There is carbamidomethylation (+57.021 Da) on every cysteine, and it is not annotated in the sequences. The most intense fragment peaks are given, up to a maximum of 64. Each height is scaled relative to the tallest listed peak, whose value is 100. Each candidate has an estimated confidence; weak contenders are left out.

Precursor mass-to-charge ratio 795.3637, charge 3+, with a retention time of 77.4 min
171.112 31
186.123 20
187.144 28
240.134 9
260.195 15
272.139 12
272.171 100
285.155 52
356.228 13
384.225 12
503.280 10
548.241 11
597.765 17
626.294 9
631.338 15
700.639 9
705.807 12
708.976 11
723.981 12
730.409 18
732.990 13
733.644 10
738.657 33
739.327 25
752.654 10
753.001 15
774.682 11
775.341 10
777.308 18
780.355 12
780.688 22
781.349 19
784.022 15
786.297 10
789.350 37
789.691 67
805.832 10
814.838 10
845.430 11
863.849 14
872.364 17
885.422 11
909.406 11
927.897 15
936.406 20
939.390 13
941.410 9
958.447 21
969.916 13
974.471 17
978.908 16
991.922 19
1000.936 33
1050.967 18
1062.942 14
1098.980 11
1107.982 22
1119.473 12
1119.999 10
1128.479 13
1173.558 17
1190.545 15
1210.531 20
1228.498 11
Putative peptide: GLNVEKDETAVTDEDVQNELK with a calcium ion in place of two protons (+37.947 Da); the site is not settled
ID confidence: 90%
Protein match: Trigger factor (tig, A0ABM5LZT8)
Protein positions: 123-143
Organism: Bacillus atrophaeus
Matched peaks: 260.20 y2; 503.28 y4; 631.34 y5; 730.41 y6; 845.43 y7; 974.47 y8; 1190.55 y10; 814.84 y14++; 872.36 y15++; 936.41 y16++; 1000.94 y17++; 738.66 y19+++; 171.11 b2; 285.16 b3; 384.23 b4; 548.24 b10++; 597.77 b11++; 705.81 b13++; 941.41 b17++; 1062.94 b19++; 1119.47 b20++; 805.83 y14-H2O++; 863.85 y15-NH3++; 927.90 y16-NH3++; 991.92 y17-H2O++; 1098.98 y19-NH3++; 356.23 a4; 789.35 parent-H2O+++; 789.69 parent-NH3+++

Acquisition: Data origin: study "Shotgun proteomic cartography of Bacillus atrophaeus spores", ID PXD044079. The sample analysed here came from Bacillus atrophaeus ATCC 9372. Experimental condition: strain: ATCC 9372; material: spores; extract: SDS-PAGE single band, trypsin digest. Proteins were digested with trypsin. Measured on Q Exactive HF.